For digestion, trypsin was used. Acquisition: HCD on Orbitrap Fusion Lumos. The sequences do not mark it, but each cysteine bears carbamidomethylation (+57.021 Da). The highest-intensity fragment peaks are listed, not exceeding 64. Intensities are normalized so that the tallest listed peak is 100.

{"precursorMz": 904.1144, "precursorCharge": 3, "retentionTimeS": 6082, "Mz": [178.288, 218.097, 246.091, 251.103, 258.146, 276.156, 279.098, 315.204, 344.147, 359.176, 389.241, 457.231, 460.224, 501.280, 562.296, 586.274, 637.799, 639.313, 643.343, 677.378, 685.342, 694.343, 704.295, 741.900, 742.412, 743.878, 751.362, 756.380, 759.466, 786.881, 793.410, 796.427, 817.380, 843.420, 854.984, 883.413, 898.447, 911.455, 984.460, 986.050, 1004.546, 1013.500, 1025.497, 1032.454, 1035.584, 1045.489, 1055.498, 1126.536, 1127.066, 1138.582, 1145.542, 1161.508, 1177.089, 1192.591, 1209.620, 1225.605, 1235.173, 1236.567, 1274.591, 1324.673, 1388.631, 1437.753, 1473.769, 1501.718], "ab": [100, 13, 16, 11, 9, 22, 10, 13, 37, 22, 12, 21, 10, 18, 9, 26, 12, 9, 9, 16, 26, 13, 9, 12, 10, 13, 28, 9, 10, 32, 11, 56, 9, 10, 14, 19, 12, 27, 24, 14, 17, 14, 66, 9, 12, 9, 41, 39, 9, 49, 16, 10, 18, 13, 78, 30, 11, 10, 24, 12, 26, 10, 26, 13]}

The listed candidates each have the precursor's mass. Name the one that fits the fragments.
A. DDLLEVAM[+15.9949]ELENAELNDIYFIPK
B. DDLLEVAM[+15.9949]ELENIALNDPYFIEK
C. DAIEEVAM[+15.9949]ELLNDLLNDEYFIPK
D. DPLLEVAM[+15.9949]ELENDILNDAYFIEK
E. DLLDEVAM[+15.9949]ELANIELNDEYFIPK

Answer B: DDLLEVAM[+15.9949]ELENIALNDPYFIEK. Matches (b and y ions) = 10 for A, 18 for B, 4 for C, 2 for D and 11 for E.

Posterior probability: 99%
Peak assignments: y2-H2O at 258.146; y2 at 276.156; b3 at 344.147; y3 at 389.241; b4 at 457.231; b5 at 586.274; b6 at 685.342; b7 at 756.380; y6 at 796.427; p-NH3+++ at 898.447; y7 at 911.455; y17++ at 1013.500; y8 at 1025.497; b9 at 1032.454; y9 at 1138.582; b10 at 1145.542; y10-NH3 at 1192.591; y10 at 1209.620; b11 at 1274.591; b12 at 1388.631; b13 at 1501.718